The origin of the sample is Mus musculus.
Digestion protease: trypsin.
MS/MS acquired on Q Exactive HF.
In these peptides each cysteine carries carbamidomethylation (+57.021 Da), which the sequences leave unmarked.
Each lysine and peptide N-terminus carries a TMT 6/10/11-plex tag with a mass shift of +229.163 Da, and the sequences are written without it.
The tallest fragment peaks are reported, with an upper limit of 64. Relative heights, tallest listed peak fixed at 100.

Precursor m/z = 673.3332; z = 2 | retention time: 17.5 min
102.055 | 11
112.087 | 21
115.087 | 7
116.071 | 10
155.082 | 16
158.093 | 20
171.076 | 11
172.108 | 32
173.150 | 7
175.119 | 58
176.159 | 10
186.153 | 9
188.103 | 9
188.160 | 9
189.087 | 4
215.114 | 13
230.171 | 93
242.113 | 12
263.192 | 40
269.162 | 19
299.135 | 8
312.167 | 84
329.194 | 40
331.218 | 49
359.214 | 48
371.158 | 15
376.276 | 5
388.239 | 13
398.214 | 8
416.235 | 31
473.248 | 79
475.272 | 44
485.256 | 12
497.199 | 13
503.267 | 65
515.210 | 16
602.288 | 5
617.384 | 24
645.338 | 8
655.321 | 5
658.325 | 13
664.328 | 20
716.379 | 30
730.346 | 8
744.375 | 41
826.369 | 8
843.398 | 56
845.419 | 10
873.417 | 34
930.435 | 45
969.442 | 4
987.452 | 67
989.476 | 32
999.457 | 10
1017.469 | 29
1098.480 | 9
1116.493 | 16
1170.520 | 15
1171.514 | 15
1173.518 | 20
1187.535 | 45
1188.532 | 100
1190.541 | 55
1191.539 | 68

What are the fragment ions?
230.171	intact tag
312.167	y3-NH3
473.248	y5
987.452	y11
503.267	b3
175.119	y1
843.398	y9
331.218	a1
359.214	b1
930.435	b8
475.272	a3
744.375	b6
329.194	y3
873.417	b7
989.476	a9
416.235	b2
716.379	a6
1017.469	b9
112.087	immonium R-NH3
158.093	y1-NH3
664.328	precursor-H2O²⁺
515.210	int(P[+15.9949]GAEGS)
155.082	int(PG)
371.158	int(P[+15.9949]GAE)
388.239	a2
215.114	y2-NH3
485.256	b3-H2O
242.113	int(P[+15.9949]GA)
102.055	immonium E
171.076	int(P[+15.9949]G)
999.457	b9-H2O
845.419	a7
826.369	y9-NH3
299.135	int(GSPG)
730.346	y8
398.214	y4-H2O
655.321	b5-H2O
602.288	y6
969.442	y11-H2O

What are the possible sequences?
EGSP[+15.9949]GAEGSPGR 0.90

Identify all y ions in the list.
y1, y3, y5, y6, y8, y9 and y11.

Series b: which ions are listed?
b1, b2, b3, b6, b7, b8 and b9.

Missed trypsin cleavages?
None were missed.